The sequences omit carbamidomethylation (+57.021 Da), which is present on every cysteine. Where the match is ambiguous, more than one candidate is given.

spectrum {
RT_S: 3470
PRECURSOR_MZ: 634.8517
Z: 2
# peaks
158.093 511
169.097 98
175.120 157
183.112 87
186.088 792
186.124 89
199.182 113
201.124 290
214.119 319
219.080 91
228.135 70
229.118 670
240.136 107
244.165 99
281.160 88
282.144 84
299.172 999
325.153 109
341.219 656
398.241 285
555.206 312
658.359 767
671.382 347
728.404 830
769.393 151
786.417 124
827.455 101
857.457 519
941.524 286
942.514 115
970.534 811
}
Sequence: NAIIAQPYGPPK
Chance of being right: 0.99
Alternative assignments: -
Modified residues: none
Monoisotopic mass: 1267.6925 Da
Error: -2.9 ppm
Matched intensity: 58%
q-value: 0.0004
Precursor neutral mass: 1267.689 Da
Order not fixed by the main ion series: N1-A2, P7-Y8, P11-K12
Peak labels: {"b3+": 299.172, "y9+": 970.534, "b2+": 186.088, "y6+": 658.359, "y3+": 341.219, "y8+": 857.457, "a2+": 158.093, "y4+": 398.241, "y7-NH3+": 769.393, "y7+": 786.417, "y2+": 244.165, "b3-H2O+": 281.160, "b3-NH3+": 282.144}

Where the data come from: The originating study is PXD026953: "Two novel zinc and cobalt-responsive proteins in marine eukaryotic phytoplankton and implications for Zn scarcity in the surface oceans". Recorded for this sample: organism: Thalassiosira pseudonana; strain: CCMP1335; material: whole cells; treatment: cobalt added (no zinc); time: log phase; medium: EDTA-buffered trace metal seawater medium. Protease used: trypsin. Data were collected on Q Exactive.